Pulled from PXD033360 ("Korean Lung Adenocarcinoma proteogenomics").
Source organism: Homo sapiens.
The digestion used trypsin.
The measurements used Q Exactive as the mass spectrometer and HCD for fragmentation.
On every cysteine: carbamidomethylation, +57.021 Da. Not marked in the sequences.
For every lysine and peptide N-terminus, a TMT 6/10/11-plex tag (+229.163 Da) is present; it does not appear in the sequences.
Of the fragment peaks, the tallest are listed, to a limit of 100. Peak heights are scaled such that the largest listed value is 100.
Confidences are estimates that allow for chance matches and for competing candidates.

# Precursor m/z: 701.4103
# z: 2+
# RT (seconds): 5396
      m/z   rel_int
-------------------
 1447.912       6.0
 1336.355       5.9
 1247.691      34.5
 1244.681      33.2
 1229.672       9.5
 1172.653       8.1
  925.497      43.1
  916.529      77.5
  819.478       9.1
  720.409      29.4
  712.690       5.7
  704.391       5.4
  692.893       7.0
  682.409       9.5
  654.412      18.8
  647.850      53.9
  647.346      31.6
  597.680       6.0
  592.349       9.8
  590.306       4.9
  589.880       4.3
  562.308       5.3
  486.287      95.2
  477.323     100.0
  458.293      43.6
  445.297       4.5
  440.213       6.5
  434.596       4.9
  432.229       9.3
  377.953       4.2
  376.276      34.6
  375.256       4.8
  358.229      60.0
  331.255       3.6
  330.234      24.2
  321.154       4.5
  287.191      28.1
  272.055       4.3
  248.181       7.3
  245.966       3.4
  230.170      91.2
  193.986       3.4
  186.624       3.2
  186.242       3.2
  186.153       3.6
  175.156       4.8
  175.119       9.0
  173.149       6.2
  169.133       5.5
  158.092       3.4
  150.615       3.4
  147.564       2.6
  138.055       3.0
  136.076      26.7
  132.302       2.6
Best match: GAQPVQDTK
Conf.: 99%
Close rivals: n/a
Modified residues: only the fixed ones
Calculated mass: 1400.8029 Da
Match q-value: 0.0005
Observed mass: 1400.806 Da
Order taken from the database: none
Matched peaks: 477.323 -> y2; 486.287 -> b3; 230.170 -> tag ion; 916.529 -> y6; 358.229 -> b2; 458.293 -> a3; 925.497 -> b7; 376.276 -> y1; 720.409 -> y4; 287.191 -> b1; 330.234 -> a2; 654.412 -> a5; 592.349 -> y3; 682.409 -> b5; 819.478 -> y5; 692.893 -> prec-NH3^2; 440.213 -> int PVQD